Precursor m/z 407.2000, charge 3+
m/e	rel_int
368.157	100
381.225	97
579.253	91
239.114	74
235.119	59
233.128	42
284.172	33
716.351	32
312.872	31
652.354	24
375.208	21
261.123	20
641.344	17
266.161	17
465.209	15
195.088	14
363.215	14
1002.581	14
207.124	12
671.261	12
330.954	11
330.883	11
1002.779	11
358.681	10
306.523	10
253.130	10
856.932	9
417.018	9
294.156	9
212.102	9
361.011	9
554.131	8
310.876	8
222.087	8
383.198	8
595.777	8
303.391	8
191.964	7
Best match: THEPNPYPHK, firm
PTMs: none
Formula: C55H78N16O16
Bonds covered: 6 of 9
Source protein: Lysine--tRNA ligase, cytoplasmic (KRS1, P15180)
Residues: 87-96
Order taken from the database: T1-H2, P6-Y7, H9-K10
Explained peaks: {"207.124": "int PH-CO", "212.102": "int PN", "233.128": "int PY-CO", "235.119": "int PH", "239.114": "b2", "261.123": "int PY", "266.161": "y2-H2O", "284.172": "y2", "363.215": "y3-H2O", "368.157": "b3", "381.225": "y3", "465.209": "b4", "579.253": "b5", "641.344": "y5"}

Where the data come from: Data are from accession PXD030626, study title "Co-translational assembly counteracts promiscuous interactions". In terms of species, the sample is from Saccharomyces cerevisiae. Conditions of this sample: material: affinity pull-down eluate. Proteins were digested with trypsin. Spectra were acquired on Orbitrap Fusion Lumos. Multiply charged fragments may be listed at their singly charged m/z, since the data were charge-deconvoluted.